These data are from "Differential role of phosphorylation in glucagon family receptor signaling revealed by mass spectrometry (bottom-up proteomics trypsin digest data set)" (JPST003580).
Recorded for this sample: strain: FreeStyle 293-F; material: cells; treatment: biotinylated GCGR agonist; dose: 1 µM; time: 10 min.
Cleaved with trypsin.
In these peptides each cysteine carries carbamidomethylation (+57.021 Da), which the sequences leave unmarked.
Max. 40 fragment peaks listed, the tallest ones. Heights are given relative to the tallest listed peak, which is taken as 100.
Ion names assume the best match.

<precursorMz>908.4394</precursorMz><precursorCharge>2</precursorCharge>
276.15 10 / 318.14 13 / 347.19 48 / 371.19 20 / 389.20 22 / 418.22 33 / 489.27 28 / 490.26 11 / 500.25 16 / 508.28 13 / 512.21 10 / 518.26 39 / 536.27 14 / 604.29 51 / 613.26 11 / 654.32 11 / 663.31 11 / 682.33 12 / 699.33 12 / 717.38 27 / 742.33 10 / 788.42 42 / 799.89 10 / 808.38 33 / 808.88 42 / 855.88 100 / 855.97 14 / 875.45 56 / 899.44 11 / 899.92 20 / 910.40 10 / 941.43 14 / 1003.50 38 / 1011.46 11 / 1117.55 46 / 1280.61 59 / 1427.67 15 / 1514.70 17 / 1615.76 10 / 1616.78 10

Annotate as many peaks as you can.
[(276.15, "y2+"), (347.19, "y3+"), (371.19, "b4-H2O+"), (389.20, "b4+"), (418.22, "y4+"), (489.27, "y5+"), (508.28, "a5+"), (512.21, "internal SFYN"), (518.26, "b5-H2O+"), (536.27, "b5+"), (604.29, "y6+"), (699.33, "b6+"), (717.38, "y7+"), (788.42, "y8+"), (808.38, "y15++"), (808.88, "y15++ iso1"), (875.45, "y9+"), (899.44, "precursor-H2O++"), (899.92, "precursor-NH3++"), (941.43, "b8+"), (1003.50, "y10+"), (1117.55, "y11+"), (1280.61, "y12+"), (1427.67, "y13+"), (1514.70, "y14+"), (1615.76, "y15+")]

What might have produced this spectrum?
TVTSFYNQSAIDAAAEK
ID confidence: 99%

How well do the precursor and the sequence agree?
The theoretical m/z is 908.4416, which gives an error of -2.4 ppm.